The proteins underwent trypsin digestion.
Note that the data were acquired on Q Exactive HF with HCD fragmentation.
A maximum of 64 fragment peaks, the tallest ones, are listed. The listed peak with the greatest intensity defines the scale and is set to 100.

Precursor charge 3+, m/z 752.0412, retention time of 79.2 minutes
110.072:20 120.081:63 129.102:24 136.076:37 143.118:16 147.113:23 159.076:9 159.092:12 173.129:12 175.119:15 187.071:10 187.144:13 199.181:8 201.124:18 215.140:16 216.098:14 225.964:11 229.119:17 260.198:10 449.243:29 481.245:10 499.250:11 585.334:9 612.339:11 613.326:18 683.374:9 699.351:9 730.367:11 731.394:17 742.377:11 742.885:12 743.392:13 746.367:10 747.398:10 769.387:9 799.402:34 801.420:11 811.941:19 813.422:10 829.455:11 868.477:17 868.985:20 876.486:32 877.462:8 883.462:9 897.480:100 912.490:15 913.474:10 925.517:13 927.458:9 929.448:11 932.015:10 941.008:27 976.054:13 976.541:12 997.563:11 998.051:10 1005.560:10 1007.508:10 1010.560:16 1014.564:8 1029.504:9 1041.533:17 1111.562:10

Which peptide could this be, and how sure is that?
ELQQLAMDVGQELGYGDFLK
Confidence: 99%

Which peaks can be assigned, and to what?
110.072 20 none
120.081 63 imm F
129.102 24 y1-H2O
136.076 37 imm Y
143.118 16 none
147.113 23 y1
159.076 9 none
159.092 12 none
173.129 12 none
175.119 15 none
187.071 10 none
187.144 13 none
199.181 8 none
201.124 18 none
215.140 16 a2
216.098 14 none
225.964 11 none
229.119 17 none
260.198 10 y2
449.243 29 none
481.245 10 b4-H2O
499.250 11 b4
585.334 9 none
612.339 11 b5
613.326 18 none
683.374 9 b6
699.351 9 none
730.367 11 none
731.394 17 none
742.377 11 y6
742.885 12 none
743.392 13 none
746.367 10 prec-NH3³⁺
747.398 10 none
769.387 9 none
799.402 34 y7
801.420 11 none
811.941 19 none
813.422 10 none
829.455 11 none
868.477 17 none
868.985 20 none
876.486 32 none
877.462 8 none
883.462 9 none
897.480 100 none
912.490 15 y8
913.474 10 none
925.517 13 none
927.458 9 none
929.448 11 b8
932.015 10 none
941.008 27 none
976.054 13 none
976.541 12 none
997.563 11 none
998.051 10 none
1005.560 10 none
1007.508 10 none
1010.560 16 none
1014.564 8 none
1029.504 9 none
1041.533 17 y9
1111.562 10 none

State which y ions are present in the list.
y1, y2, y6, y7, y8 and y9.

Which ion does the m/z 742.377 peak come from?
What appears at m/z 742.377 is y6, namely the last 6 residues (YGDFLK), charge 1+.

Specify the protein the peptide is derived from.
purine-nucleoside phosphorylase (pnp5a, A0A8D3CB32), residues 174 to 193 (not unique: other genes encoding it, 1).